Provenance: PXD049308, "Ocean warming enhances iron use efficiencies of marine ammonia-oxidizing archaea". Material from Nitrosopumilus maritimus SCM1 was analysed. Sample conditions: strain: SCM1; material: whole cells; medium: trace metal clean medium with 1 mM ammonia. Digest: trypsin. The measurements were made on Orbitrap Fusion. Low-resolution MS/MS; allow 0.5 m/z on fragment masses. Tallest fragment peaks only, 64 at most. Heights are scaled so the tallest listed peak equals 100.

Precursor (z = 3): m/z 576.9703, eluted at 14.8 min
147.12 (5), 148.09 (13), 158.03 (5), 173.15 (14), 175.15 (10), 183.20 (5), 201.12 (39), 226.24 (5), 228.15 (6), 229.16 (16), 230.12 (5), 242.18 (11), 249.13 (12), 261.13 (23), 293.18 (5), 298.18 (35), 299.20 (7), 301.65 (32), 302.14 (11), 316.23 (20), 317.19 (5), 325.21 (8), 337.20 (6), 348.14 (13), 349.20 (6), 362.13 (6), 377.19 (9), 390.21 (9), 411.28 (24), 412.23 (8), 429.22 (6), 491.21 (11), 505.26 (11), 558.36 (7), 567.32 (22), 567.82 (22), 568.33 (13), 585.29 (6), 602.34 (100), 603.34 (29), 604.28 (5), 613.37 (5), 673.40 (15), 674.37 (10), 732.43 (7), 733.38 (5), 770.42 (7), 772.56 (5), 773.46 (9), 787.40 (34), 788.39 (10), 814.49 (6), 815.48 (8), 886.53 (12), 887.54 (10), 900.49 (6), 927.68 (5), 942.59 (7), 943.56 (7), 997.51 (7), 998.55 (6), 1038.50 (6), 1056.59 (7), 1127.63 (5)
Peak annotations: y(1) = 175.15 | b(2) = 242.18 | y(5) 2+ = 301.65 | b(5) 2+ = 316.23 | y(6) 2+ = 337.20 | y(3) = 377.19 | y(4) = 505.26 | y(5)-NH3 = 585.29 | y(5) = 602.34 | y(5) 13C = 603.34 | y(6) = 673.40 | b(6) = 732.43 | y(7) = 787.40 | y(7) 13C = 788.39 | y(8) = 900.49 | b(8) = 942.59 | y(9) = 997.51 | b(9) = 1056.59 | b(10) = 1127.63
Proposed peptide: IKPYETPLNAPQSDR
P(correct): 0.99
Modified residues: none
Molecular formula: C76H121N21O25
Calculated monoisotopic mass: 1727.8842 Da
Mass error: +2.8 ppm
Matched intensity: 41%
Cleavages seen: 10 of 14
Source protein: Uncharacterized protein (Nmar_1355, A9A2L2)
Protein positions: 48-62
Organism: Nitrosopumilus maritimus
Observed mass: 1727.889 Da